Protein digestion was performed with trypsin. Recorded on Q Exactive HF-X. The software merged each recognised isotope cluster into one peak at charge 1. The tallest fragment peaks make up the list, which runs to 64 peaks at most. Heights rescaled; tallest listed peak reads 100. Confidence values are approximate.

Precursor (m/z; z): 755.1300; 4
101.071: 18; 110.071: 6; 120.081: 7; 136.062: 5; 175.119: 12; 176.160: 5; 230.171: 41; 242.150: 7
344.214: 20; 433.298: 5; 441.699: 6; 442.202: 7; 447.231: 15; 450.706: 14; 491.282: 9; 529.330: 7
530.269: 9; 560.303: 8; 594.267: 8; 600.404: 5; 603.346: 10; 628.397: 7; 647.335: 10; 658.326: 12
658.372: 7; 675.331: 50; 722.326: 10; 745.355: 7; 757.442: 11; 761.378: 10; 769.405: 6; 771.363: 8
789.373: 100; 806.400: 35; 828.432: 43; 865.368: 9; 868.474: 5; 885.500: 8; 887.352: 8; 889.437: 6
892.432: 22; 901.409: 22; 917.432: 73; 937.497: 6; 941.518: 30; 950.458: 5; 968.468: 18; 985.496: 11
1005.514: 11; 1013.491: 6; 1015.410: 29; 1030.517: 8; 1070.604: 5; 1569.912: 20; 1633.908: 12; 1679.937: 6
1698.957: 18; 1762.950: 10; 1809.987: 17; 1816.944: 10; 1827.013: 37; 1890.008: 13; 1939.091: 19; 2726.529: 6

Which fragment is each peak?
y1 175.119
y4 447.231
y5 594.267
y6 722.326
y8 892.432
y9 1005.514
y15 1890.008
b1 344.214
b2 491.282
b5 887.352
b6 1015.410
y5-CH4SO 530.269
y6-CH4SO 658.326
y8-CH4SO 828.432
y9-CH4SO 941.518
y16-CH4SO 1939.091
b3-H3PO4 560.303
b4-H3PO4 675.331
b5-H3PO4 789.373
b6-H3PO4 917.432
b7-H3PO4 1030.517
int. QL 242.150
int. GK[TMT6plex]N 529.330
int. GK[TMT6plex]NV 628.397
int. EGK[TMT6plex]N 658.372
immonium Q 101.071
immonium F 120.081
tag ion 230.171

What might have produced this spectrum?
[TMT6plex]-NFS[Phospho]DNQLQEGK[TMT6plex]NVIGLQM[Oxidation]GTNR (99%)

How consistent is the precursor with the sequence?
From the calculated m/z, 755.1284, an error of +2.2 ppm follows.

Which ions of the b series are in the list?
b1, b2, b5 and b6.

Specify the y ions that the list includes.
y1, y4, y5, y6, y8, y9 and y15.